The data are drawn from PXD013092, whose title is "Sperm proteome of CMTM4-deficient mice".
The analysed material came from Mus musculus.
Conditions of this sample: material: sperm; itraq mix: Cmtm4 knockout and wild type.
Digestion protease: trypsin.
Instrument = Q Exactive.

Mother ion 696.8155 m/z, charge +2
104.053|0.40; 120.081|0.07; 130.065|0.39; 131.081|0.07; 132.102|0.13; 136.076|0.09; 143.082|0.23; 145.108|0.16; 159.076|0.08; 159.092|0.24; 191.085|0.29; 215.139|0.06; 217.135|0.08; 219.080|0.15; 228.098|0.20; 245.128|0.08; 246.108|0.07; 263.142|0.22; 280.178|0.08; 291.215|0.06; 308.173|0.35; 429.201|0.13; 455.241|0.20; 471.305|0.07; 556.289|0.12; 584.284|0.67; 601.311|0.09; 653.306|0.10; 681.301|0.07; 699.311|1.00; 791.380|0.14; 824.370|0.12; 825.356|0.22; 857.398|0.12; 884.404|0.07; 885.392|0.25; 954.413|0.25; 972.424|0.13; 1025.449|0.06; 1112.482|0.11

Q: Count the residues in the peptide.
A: It has 10 residues.

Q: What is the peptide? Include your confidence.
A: (itraq4)-YFEN(deam)WSASMI
Conf.: 99%

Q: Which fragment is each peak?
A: 104.053 imm. M, 120.081 imm. F, 131.081 int SA-CO, 132.102 y1, 136.076 imm. Y, 145.108 cleaved tag, 159.076 int SA, 159.092 imm. W, 191.085 int SM-CO, 219.080 int SM, 228.098 int SAS-H2O, 246.108 int SAS, 263.142 y2, 280.178 a1, 308.173 b1, 455.241 b2, 556.289 a3, 584.284 b3, 681.301 b4-H2O, 699.311 b4, 857.398 a5, 885.392 b5, 954.413 b6-H2O, 972.424 b6, 1025.449 b7-H2O, 1112.482 b8-H2O

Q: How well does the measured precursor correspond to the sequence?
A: Theoretical m/z = 696.8167, thus error = -1.8 ppm.

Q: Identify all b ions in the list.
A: b1, b2, b3, b4, b5 and b6.